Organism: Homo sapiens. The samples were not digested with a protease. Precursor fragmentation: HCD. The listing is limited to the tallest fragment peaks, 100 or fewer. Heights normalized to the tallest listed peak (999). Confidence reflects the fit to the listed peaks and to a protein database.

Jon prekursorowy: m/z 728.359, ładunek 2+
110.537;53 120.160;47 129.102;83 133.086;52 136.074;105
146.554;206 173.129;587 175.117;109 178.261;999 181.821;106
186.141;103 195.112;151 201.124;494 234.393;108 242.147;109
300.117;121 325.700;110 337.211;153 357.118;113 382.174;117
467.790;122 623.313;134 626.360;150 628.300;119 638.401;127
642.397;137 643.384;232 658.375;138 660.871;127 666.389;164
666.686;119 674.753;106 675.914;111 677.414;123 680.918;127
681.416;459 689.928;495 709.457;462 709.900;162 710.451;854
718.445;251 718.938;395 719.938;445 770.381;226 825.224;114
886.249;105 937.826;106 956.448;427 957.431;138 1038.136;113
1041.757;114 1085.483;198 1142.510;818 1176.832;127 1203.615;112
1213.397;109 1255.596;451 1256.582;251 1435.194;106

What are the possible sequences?
TVIGEGEFGEVYR 0.99

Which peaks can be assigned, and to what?
  136.074 imm. Y
  173.129 a2
  175.117 y1
  201.124 b2
  623.313 y5
  628.300 y11²⁺
  770.381 y6
  956.448 y8
  1085.483 y9
  1142.510 y10
  1255.596 y11